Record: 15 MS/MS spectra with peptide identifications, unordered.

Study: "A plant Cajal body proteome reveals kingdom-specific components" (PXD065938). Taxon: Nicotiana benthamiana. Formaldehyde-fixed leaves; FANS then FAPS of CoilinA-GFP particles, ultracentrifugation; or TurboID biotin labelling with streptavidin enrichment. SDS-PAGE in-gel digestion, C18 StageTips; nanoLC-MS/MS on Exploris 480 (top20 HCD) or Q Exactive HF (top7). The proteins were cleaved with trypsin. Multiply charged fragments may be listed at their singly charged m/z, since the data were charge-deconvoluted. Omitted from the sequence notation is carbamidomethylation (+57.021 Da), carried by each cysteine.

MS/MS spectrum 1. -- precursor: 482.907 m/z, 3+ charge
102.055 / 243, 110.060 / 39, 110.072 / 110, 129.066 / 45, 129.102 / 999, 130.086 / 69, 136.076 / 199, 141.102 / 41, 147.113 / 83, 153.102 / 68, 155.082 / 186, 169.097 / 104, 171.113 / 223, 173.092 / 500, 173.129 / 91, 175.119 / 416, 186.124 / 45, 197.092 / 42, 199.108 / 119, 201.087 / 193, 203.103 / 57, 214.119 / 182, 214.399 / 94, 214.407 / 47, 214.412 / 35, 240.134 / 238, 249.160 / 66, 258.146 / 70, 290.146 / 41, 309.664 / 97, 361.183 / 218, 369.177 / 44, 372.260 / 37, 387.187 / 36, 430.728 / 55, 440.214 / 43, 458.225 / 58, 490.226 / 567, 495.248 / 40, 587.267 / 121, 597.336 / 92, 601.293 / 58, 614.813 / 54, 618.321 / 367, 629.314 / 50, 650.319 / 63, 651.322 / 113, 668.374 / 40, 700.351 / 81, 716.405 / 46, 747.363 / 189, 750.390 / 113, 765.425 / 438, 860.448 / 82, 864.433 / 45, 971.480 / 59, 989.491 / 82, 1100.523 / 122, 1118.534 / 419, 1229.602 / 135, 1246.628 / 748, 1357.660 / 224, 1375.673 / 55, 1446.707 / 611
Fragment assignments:
102.055 imm. E
173.092 a2
175.119 y1
201.087 b2
240.134 internal EK-H2O
258.146 internal EK
290.146 y2
309.664 y5++
361.183 y3
369.177 internal EKE-H2O
387.187 internal EKE
430.728 y7++
440.214 b4-H2O
458.225 b4
490.226 y4
495.248 y8++
587.267 b5
601.293 y5-NH3
614.813 y10-H2O++
618.321 y5
700.351 b6
747.363 y6
860.448 y7
971.480 y8-H2O
989.491 y8
1100.523 y9-H2O
1118.534 y9
1229.602 y10-NH3
1246.628 y10
1357.660 y11-H2O
1375.673 y11
1446.707 p
Peptide candidates:
1. AEKEEIEKEADR, 0.99
Formula: C59H99N17O25
Backbone bonds with an ion: 11 of 11

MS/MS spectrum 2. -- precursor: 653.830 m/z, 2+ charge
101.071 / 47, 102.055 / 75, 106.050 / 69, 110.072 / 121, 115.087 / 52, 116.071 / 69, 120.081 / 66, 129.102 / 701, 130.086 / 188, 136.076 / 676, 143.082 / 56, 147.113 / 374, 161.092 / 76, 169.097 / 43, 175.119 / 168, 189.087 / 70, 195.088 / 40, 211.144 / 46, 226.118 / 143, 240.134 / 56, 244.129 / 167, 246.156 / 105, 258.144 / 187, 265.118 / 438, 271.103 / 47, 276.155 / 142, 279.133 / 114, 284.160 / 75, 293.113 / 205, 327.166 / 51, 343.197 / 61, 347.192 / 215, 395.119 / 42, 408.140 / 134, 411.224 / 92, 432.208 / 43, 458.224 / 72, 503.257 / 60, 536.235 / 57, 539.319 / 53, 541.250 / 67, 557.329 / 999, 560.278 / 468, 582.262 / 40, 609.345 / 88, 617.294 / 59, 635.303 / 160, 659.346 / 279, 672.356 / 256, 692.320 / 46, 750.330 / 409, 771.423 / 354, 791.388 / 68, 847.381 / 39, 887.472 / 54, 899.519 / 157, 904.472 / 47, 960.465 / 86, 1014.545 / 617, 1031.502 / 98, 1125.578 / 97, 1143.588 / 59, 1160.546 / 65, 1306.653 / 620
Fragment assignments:
102.055 imm. E
129.102 y1-H2O
130.086 y1-NH3
136.076 imm. Y
147.113 y1
211.144 internal PL
244.129 internal DK
258.144 y2-H2O
265.118 a2
276.155 y2
293.113 b2
343.197 internal DKV
347.192 y3
408.140 b3
411.224 internal PLAE
458.224 internal DKVD
536.235 b4
539.319 y5-H2O
557.329 y5
617.294 b5-H2O
635.303 b5
672.356 y6
750.330 b6
771.423 y7
847.381 b7
899.519 y8
960.465 b8
1014.545 y9
1031.502 b9
1125.578 y10-H2O
1143.588 y10
1160.546 b10
1306.653 p
Peptide candidates:
1. YEDKVDPLAEK, 0.99
Formula: C58H91N13O21
Backbone bonds with an ion: 10 of 10

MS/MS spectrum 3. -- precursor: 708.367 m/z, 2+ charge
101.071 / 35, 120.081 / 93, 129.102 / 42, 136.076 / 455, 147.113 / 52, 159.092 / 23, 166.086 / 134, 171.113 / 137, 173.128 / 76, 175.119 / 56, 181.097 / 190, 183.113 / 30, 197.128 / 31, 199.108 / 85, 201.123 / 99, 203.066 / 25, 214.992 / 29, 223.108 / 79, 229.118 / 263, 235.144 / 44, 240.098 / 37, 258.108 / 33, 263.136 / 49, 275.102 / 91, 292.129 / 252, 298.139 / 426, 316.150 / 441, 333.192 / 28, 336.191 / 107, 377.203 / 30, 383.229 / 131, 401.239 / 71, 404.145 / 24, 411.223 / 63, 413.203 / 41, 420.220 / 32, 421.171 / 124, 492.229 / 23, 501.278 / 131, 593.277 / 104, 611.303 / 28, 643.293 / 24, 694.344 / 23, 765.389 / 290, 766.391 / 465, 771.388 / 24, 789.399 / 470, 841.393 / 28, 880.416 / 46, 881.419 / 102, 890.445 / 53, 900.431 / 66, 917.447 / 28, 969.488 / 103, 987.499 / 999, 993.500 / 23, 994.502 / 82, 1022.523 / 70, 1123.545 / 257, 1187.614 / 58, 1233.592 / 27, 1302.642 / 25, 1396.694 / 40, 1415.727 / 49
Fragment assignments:
129.102 y1-H2O
147.113 y1
171.113 internal PT-CO
181.097 internal PT-H2O
197.128 internal PV
199.108 internal PT
201.123 a2
203.066 internal DS
229.118 b2
298.139 b3-H2O
316.150 b3
377.203 y3
411.223 b4-H2O
413.203 internal DSLP
492.229 y4
593.277 y5
611.303 internal PTPVTD
643.293 internal PVTDTE
771.388 y7-H2O
789.399 y7
890.445 y8
969.488 y9-H2O
987.499 y9
1187.614 y11
1302.642 y12
1415.727 p
Peptide candidates:
1. IDSLPTPVTDTEK, 0.99
Formula: C61H102N14O24
Backbone bonds with an ion: 10 of 12
Source protein: N-alpha-acetyltransferase 15, NatA auxiliary subunit-like isoform X1 (LOC104228252, A0A1U7WKB3)

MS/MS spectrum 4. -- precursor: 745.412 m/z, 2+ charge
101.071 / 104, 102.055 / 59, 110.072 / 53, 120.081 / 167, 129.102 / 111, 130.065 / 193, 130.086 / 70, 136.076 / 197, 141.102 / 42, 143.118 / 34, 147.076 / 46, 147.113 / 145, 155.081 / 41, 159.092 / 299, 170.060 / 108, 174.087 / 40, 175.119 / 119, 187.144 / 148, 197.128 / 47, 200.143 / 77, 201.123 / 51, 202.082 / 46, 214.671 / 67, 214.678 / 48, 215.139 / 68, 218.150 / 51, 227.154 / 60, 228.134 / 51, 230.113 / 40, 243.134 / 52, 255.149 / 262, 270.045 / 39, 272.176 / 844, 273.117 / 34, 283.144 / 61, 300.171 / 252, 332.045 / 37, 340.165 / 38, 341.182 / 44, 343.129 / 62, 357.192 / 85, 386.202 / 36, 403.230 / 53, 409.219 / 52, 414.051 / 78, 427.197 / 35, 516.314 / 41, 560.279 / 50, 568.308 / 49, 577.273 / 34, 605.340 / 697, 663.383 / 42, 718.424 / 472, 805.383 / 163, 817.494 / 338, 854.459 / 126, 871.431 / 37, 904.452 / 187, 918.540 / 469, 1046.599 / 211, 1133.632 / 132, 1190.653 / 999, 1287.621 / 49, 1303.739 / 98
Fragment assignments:
101.071 imm. Q
120.081 imm. F
159.092 imm. W
175.119 y1
197.128 internal PV
201.123 internal TV
230.113 internal QT
272.176 a2
273.117 internal GSQ
300.171 b2
357.192 b3
386.202 internal LGSQ
409.219 y3
605.340 y5
718.424 y6
817.494 y7
918.540 y8
1046.599 y9
1133.632 y10
1190.653 y11
1303.739 y12
Peptide candidates:
1. WLGSQTVLPVSFR, 0.99
Formula: C70H108N18O18
Backbone bonds with an ion: 10 of 12

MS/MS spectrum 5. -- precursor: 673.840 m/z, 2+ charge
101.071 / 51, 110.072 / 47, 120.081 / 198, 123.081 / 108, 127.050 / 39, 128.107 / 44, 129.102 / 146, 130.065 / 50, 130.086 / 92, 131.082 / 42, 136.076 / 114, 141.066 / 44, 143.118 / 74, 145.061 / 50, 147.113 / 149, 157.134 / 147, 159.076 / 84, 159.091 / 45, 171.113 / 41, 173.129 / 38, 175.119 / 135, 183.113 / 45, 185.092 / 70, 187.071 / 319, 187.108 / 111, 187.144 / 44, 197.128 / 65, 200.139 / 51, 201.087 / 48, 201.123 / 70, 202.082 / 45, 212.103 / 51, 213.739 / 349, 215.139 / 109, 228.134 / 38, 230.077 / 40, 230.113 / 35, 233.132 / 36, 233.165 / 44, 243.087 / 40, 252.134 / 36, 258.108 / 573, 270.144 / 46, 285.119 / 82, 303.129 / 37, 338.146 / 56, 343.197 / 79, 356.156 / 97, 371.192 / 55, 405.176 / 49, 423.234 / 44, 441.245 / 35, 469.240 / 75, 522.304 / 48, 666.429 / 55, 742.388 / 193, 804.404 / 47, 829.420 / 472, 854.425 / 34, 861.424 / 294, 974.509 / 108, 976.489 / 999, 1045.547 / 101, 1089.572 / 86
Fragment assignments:
120.081 imm. F
127.050 internal SG-H2O
136.076 imm. Y
145.061 internal SG
159.076 a2
175.119 y1
187.071 b2
201.087 internal EA
230.113 a3
258.108 b3
343.197 a4
371.192 b4
423.234 y3
522.304 y4
742.388 y6
829.420 y7
976.489 y8
1089.572 y9
Peptide candidates:
1. GEAIFSGYVFTR, 0.99
Formula: C63H91N15O18
Backbone bonds with an ion: 8 of 11

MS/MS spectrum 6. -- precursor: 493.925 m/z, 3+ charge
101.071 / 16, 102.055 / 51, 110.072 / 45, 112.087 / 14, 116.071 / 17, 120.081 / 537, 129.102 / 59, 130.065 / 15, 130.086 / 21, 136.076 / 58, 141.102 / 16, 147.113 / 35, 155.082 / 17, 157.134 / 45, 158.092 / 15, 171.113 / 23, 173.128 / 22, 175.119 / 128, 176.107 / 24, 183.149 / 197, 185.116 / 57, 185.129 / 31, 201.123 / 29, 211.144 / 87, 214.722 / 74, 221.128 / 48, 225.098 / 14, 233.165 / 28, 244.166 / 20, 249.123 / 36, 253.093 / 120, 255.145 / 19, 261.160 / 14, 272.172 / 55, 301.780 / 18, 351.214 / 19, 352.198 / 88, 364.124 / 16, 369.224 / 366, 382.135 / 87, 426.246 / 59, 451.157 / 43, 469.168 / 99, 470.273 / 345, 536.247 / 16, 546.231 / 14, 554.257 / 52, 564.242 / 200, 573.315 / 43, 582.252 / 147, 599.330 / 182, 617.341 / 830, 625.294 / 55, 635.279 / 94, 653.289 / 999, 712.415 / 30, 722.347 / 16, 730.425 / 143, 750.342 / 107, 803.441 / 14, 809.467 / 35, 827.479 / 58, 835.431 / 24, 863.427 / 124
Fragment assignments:
102.055 imm. E
110.072 imm. H
112.087 imm. R-NH3
120.081 imm. F
157.134 internal LA-CO
158.092 y1-NH3
173.128 internal SL-CO
175.119 y1
183.149 internal PI-CO
185.116 y3++
185.129 internal LA
201.123 internal SL
211.144 internal PI
221.128 internal FT-CO
225.098 a2
233.165 internal IF-CO
249.123 internal FT
253.093 b2
255.145 y2-NH3
261.160 internal IF
272.172 y2
351.214 y3-H2O
352.198 y3-NH3
364.124 b3-H2O
369.224 y3
382.135 b3
451.157 b4-H2O
469.168 b4
470.273 y4
554.257 a5
564.242 b5-H2O
582.252 b5
599.330 y5-H2O
617.341 y5
625.294 a6
635.279 b6-H2O
653.289 b6
712.415 y6-H2O
722.347 a7
730.425 y6
750.342 b7
809.467 y7-H2O
827.479 y7
835.431 a8
863.427 b8
Peptide candidates:
1. DHESLAPIFTPPR, 0.99
Formula: C67H102N18O20
Backbone bonds with an ion: 11 of 12

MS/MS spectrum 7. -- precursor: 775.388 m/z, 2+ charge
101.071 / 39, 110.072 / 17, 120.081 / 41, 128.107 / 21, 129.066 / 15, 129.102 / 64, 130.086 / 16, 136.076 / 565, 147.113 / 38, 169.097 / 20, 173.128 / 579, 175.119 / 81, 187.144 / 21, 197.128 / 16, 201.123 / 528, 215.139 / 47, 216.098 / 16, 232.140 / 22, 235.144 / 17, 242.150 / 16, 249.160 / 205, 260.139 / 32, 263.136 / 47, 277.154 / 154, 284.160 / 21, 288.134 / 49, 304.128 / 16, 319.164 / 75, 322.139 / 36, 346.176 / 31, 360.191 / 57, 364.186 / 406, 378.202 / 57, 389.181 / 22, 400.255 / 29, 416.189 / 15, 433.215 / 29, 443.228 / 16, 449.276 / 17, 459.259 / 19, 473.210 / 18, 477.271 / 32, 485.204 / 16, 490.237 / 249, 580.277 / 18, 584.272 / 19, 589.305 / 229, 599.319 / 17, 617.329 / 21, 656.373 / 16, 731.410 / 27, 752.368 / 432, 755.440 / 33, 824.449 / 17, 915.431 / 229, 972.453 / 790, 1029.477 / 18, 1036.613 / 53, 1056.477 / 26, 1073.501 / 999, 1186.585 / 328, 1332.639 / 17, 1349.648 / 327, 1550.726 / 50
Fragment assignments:
136.076 imm. Y
173.128 a2
175.119 y1
187.144 internal LT-CO
197.128 internal LT-H2O
201.123 b2
215.139 internal LT
232.140 y2
249.160 internal YL-CO
277.154 internal YL
304.128 internal TGY-H2O
322.139 internal TGY
346.176 b3-H2O
360.191 internal YLT-H2O
364.186 b3
378.202 internal YLT
416.189 y4-NH3
433.215 y4
449.276 a4
459.259 b4-H2O
473.210 y5-NH3
477.271 b4
485.204 internal TGYY
490.237 y5
589.305 y6
617.329 b6-H2O
752.368 y7
915.431 y8
972.453 y9
1056.477 y10-NH3
1073.501 y10
1186.585 y11
1349.648 y12
Peptide candidates:
1. TVYLTGYYVGNSGR, 0.99
Formula: C70H104N18O22
Backbone bonds with an ion: 11 of 13

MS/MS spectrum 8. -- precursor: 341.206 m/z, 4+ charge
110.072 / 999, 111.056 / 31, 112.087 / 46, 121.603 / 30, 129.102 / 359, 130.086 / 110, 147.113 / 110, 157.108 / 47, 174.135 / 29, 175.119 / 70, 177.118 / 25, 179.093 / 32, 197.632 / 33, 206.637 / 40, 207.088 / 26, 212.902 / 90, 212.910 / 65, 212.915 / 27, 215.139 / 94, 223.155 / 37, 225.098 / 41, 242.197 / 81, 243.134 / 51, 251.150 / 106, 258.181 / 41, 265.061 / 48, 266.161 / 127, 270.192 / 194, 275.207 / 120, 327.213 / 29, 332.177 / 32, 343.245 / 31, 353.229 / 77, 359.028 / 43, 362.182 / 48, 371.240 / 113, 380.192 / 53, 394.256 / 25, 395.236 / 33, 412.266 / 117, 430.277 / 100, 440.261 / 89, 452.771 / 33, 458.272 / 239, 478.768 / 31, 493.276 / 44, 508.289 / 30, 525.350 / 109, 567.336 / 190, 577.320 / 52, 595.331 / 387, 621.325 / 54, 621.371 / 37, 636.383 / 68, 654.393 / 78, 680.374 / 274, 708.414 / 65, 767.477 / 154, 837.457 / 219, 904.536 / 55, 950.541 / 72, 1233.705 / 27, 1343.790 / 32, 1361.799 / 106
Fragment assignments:
110.072 imm. H
112.087 imm. R-NH3
129.102 y1-H2O
130.086 y1-NH3
147.113 y1
177.118 b3-H2O++
206.637 y3++
207.088 internal SH-H2O
215.139 internal LT
223.155 internal HL-CO
225.098 internal SH
242.197 a2
243.134 internal LE
251.150 internal HL
258.181 y2-NH3
266.161 internal HK
270.192 b2
275.207 y2
343.245 a3
353.229 b3-H2O
362.182 internal HLE-H2O
371.240 b3
380.192 internal HLE
394.256 y3-H2O
395.236 y3-NH3
412.266 y3
430.277 a4
440.261 b4-H2O
452.771 y7++
458.272 b4
493.276 internal HLEL
508.289 internal ELHK
525.350 y4
567.336 a5
577.320 b5-H2O
595.331 b5
636.383 y5-H2O
654.393 y5
708.414 b6
767.477 y6
837.457 b7
904.536 y7
950.541 b8
1361.799 p
Peptide candidates:
1. RLTSHLELHKK, 0.99
Formula: C60H104N20O16
Backbone bonds with an ion: 9 of 10
Source protein: Small ribosomal subunit protein uS15c (rps15, Q3C1P7)

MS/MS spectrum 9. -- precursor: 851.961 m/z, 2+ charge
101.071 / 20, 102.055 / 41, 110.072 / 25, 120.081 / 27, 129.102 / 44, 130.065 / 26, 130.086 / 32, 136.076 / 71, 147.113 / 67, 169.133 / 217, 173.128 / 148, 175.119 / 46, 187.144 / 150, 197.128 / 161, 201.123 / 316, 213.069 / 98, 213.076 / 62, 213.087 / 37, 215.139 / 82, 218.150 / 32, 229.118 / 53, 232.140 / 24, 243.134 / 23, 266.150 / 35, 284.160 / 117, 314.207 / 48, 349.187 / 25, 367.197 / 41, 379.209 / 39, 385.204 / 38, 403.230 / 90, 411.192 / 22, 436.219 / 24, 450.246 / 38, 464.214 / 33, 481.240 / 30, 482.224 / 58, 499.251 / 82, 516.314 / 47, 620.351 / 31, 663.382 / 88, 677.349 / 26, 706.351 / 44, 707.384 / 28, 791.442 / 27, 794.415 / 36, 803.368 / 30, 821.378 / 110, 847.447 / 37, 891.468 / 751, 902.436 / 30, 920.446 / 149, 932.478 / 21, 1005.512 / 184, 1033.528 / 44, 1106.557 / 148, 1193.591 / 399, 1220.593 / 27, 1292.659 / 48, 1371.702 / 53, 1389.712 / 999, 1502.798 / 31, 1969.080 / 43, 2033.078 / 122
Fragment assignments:
120.081 imm. F
169.133 internal PV-CO
173.128 a2
175.119 y1
197.128 internal PV
201.123 b2
232.140 y2
266.150 internal PVS-H2O
284.160 internal PVS
314.207 b3
379.209 y3
450.246 y4
499.251 internal PVSTN
620.351 y6
707.384 y7
794.415 y8
891.468 y9
1005.512 y10
1106.557 y11
1193.591 y12
1292.659 y13
1371.702 y14-H2O
1389.712 y14
1502.798 y15
Peptide candidates:
1. SLIPVSTNPSSGLAFGR, 0.99
Formula: C75H123N21O24
Backbone bonds with an ion: 14 of 16
Source protein: Protein plastid transcriptionally active 16, chloroplastic (LOC107791167, A0A1S3ZW63)

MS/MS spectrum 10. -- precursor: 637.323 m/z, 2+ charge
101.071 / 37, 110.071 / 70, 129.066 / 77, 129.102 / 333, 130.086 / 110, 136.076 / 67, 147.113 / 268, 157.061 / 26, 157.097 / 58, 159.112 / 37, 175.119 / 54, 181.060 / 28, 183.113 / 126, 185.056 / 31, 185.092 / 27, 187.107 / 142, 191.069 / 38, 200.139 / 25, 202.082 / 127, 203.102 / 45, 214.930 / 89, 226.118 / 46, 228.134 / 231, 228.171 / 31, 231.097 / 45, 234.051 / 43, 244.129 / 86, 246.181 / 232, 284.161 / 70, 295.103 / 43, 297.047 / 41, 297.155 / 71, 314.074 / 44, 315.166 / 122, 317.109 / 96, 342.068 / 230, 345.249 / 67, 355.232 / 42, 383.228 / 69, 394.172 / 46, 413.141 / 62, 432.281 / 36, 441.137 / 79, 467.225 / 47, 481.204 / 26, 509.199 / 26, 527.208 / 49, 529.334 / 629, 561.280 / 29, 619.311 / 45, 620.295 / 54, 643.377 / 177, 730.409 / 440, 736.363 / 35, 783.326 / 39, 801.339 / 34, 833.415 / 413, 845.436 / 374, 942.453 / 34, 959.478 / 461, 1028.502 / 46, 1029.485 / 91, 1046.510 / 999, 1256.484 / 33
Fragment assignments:
101.071 a2
129.066 b2
129.102 y1-H2O
130.086 y1-NH3
147.113 y1
157.097 internal GV
159.112 internal VS-CO
185.092 internal PS
187.107 internal VS
200.139 a3
202.082 internal SN
226.118 internal GVS-H2O
228.134 b3
228.171 y2-H2O
244.129 internal GVS
246.181 y2
284.161 internal PSV
297.155 b4-H2O
315.166 b4
317.109 internal SND
345.249 y3
383.228 internal PSVV
432.281 y4
527.208 b6-NH3
529.334 y5
643.377 y6
730.409 y7
845.436 y8
942.453 y9-NH3
959.478 y9
1028.502 y10-H2O
1029.485 y10-NH3
1046.510 y10
Peptide candidates:
1. AGVSNDSNPSVVK, 0.99
Formula: C52H88N16O21
Backbone bonds with an ion: 11 of 12

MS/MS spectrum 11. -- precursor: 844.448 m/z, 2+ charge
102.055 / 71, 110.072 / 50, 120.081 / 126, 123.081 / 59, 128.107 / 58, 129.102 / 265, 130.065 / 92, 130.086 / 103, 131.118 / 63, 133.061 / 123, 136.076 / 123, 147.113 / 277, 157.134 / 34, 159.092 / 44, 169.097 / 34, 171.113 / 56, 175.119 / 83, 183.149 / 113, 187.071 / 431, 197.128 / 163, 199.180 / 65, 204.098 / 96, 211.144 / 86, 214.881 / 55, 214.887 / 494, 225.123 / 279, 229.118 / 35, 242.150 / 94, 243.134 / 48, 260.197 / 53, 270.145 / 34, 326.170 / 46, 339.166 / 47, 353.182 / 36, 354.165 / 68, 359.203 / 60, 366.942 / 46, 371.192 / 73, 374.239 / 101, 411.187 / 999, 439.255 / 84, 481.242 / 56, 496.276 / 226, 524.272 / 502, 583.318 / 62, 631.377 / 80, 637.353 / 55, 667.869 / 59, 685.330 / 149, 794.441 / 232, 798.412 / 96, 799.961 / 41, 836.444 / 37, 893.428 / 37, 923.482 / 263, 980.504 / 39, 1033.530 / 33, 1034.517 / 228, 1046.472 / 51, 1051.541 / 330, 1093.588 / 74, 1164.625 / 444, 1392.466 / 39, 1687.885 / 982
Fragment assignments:
102.055 imm. E
129.102 y1-H2O
130.086 y1-NH3
136.076 imm. Y
147.113 y1
171.113 internal GL
187.071 internal EG
197.128 a2
225.123 b2
242.150 internal LQ
243.134 internal LE
260.197 y2
326.170 a3
353.182 internal LQE-H2O
354.165 b3
371.192 internal LQE
374.239 y3
411.187 b4
496.276 a5
524.272 b5
631.377 y5
637.353 b6
667.869 y11++
794.441 y6
923.482 y7
1033.530 y8-H2O
1034.517 y8-NH3
1051.541 y8
1164.625 y9
1687.885 p
Peptide candidates:
1. [Gln->pyro-Glu]-QLEGLLQEYKENLK, 0.99
Formula: C76H122N18O25
Backbone bonds with an ion: 11 of 13

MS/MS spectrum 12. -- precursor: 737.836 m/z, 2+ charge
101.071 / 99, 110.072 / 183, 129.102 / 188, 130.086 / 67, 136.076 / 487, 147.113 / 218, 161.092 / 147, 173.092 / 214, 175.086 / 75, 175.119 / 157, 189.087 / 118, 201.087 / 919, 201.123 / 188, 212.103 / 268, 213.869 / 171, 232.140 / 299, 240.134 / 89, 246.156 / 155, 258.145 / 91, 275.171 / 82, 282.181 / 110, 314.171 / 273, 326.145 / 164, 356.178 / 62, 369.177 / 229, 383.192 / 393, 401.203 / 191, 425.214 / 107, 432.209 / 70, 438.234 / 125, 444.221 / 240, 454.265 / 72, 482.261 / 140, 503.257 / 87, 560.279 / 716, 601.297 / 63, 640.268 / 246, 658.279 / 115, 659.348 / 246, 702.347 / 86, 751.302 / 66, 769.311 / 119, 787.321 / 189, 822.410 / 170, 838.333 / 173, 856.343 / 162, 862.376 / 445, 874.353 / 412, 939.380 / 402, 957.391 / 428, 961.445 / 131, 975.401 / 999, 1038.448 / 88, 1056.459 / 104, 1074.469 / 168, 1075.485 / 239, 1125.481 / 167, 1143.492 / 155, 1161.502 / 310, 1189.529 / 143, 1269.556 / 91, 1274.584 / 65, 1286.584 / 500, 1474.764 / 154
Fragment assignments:
101.071 imm. Q
129.102 y1-H2O
130.086 y1-NH3
136.076 imm. Y
147.113 y1
161.092 a2
189.087 b2
258.145 a3
275.171 y2
326.145 internal PNN
425.214 internal PNNV
438.234 y3
601.297 y4
702.347 y5
862.376 y6
961.445 y7
1075.485 y8
1189.529 y9
1269.556 y10-NH3
1286.584 y10
Peptide candidates:
1. TSPNNVCTYYQK, 0.99
Formula: C63H95N17O22S
Backbone bonds with an ion: 10 of 11

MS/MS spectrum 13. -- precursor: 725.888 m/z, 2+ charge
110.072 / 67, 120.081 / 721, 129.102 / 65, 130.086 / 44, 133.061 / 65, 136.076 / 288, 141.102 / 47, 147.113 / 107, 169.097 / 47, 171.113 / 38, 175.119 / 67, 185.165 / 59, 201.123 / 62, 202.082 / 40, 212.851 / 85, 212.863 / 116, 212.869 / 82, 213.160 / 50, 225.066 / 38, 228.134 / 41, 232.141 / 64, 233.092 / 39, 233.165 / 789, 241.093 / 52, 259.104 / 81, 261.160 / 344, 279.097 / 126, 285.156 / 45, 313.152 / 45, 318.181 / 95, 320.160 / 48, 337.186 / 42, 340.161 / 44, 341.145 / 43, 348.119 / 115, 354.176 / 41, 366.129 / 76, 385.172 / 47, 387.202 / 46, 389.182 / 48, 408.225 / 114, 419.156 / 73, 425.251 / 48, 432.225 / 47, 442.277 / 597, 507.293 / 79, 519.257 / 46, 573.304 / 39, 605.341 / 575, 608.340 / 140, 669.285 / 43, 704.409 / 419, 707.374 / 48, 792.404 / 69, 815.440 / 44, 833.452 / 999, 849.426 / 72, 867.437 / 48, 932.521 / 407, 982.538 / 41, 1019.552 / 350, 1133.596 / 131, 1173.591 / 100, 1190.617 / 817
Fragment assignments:
120.081 imm. F
136.076 imm. Y
171.113 internal LG
175.119 y1
202.082 internal NS
232.141 y2
233.165 a2
241.093 internal GNS-H2O
259.104 internal GNS
261.160 b2
285.156 internal LGN
318.181 b3
408.225 y7-H2O++
425.251 y4-NH3
432.225 b4
442.277 y4
519.257 b5
605.341 y5
704.409 y6
815.440 y7-H2O
833.452 y7
932.521 y8
1019.552 y9
1133.596 y10
1173.591 y11-NH3
1190.617 y11
Peptide candidates:
1. FLGNSVEVYPLGR, 0.99
Formula: C67H103N17O19
Backbone bonds with an ion: 10 of 12

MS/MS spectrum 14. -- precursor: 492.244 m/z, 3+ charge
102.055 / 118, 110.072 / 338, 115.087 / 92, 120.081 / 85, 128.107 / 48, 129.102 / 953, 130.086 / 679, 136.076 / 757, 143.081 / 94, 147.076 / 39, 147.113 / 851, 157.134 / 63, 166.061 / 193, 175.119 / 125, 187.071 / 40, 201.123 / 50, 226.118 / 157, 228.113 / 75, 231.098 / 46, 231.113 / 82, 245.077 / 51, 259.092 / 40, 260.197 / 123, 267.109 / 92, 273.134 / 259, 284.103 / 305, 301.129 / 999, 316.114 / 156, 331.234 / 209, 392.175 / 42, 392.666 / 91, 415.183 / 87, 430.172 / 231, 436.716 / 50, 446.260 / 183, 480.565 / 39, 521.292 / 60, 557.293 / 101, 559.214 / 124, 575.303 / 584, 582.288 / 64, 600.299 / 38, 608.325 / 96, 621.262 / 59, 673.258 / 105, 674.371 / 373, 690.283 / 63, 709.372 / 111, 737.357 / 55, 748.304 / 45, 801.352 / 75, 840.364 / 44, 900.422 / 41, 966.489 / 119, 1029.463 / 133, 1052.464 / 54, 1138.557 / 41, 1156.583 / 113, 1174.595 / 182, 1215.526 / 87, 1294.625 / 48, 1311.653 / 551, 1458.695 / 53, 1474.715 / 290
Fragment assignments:
102.055 imm. E
110.072 imm. H
129.102 y1-H2O
130.086 y1-NH3
136.076 imm. Y
147.113 y1
187.071 internal DA
231.098 internal EE-CO
245.077 internal ED
259.092 internal EE
260.197 y2
267.109 internal HE
273.134 a2
301.129 b2
316.114 internal EDA
331.234 y3
392.175 b6-H2O++
392.666 b6-NH3++
415.183 internal VEDA
430.172 b3
446.260 y4
557.293 y5-H2O
559.214 b4
575.303 y5
673.258 b5
674.371 y6
801.352 b6
900.422 b7
1029.463 b8
1156.583 y10-H2O
1174.595 y10
1215.526 b10
1294.625 y11-NH3
1311.653 y11
1474.715 p
Peptide candidates:
1. YHEENKVEDAIK, 0.99
Formula: C64H99N17O23
Backbone bonds with an ion: 11 of 11

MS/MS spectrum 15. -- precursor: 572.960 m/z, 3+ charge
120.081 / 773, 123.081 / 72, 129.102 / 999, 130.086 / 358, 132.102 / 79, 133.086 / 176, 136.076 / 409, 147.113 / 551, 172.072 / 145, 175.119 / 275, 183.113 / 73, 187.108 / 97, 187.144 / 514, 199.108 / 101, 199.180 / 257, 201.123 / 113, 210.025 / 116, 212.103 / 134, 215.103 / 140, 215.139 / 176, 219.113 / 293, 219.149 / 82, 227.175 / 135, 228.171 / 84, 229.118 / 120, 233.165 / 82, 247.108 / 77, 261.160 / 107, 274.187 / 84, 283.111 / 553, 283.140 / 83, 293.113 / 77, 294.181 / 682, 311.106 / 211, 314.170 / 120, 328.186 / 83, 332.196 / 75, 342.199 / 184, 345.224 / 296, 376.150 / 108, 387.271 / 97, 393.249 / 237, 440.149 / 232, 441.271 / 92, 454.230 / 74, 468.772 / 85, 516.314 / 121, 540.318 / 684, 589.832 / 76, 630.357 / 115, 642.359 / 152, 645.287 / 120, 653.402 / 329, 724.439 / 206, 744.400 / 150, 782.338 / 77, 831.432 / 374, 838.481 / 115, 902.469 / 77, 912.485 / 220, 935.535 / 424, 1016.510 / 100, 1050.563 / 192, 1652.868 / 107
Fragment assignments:
120.081 imm. F
129.102 y1-H2O
130.086 y1-NH3
136.076 imm. Y
147.113 y1
201.123 internal EV-CO
212.103 internal PN
228.171 internal VK
229.118 internal EV
233.165 internal IF-CO
247.108 b2-CH4SO
261.160 internal IF
283.111 a2
283.140 internal PNA
293.113 internal YE
294.181 y2
311.106 b2
332.196 internal AIF
376.150 b3-CH4SO
393.249 y3
440.149 b3
540.318 y4
589.832 y10++
630.357 y11-H2O++
642.359 internal PNAIFV
653.402 y5
724.439 y6
782.338 b6
838.481 y7
935.535 y8
1050.563 y9
Peptide candidates:
1. M[Oxidation]YEVKDPNAIFVFK, 0.99
Formula: C81H121N17O22S
Backbone bonds with an ion: 12 of 13
Source protein: 40S ribosomal protein S24 (LOC104237075, A0A1U7XRC3)